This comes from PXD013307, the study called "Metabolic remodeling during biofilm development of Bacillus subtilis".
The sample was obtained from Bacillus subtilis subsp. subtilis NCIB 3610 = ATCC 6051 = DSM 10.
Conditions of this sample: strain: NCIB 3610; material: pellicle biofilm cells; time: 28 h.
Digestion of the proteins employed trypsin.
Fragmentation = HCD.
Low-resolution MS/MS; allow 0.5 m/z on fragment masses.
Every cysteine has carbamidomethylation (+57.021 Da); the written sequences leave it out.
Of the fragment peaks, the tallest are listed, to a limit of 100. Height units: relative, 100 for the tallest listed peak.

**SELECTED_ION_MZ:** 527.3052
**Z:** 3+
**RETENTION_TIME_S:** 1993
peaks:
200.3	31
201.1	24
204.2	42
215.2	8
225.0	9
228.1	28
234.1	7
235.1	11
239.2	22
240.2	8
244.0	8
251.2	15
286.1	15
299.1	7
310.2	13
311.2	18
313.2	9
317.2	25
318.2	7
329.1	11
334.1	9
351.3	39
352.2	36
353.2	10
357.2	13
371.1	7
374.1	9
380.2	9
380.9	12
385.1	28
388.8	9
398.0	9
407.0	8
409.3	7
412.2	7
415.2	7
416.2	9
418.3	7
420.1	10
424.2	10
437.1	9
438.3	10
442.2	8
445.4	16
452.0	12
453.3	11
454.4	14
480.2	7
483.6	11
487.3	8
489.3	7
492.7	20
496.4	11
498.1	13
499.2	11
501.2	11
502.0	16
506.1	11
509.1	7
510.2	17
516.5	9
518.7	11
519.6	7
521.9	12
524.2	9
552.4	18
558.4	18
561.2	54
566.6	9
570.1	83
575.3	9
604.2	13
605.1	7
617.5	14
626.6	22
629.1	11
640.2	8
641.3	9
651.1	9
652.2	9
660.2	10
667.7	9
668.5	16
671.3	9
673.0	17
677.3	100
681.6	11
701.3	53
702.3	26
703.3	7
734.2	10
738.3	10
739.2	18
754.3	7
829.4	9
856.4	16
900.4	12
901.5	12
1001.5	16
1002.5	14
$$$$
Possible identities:
- NITIHTAKPGMVIGK | 99%
Modified residues: none; Molecular formula: C70H122N20O19S; Calculated mass: 1578.8916 Da; Explained intensity: 37%; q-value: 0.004; Source protein: Small ribosomal subunit protein uS3 (rpsC, P21465); Protein positions: 64-78; Measured neutral mass: 1578.894 Da; Cleavage: one end was not made by the enzyme; Stretches of unproven order: N1-I2, G10-M11, G14-K15
Explained peaks: 200.3 [a2], 204.2 [y2], 228.1 [b2], 299.1 [y3-H2O], 311.2 [b3-H2O], 317.2 [y3], 329.1 [b3], 351.3 [y7++], 415.2 [y8++], 416.2 [y4], 442.2 [b4], 501.2 [y10++], 570.1 [y11++], 604.2 [y6], 626.6 [y12++], 677.3 [y13++], 701.3 [y7], 702.3 [y7 isotope], 829.4 [y8], 900.4 [y9], 1001.5 [y10]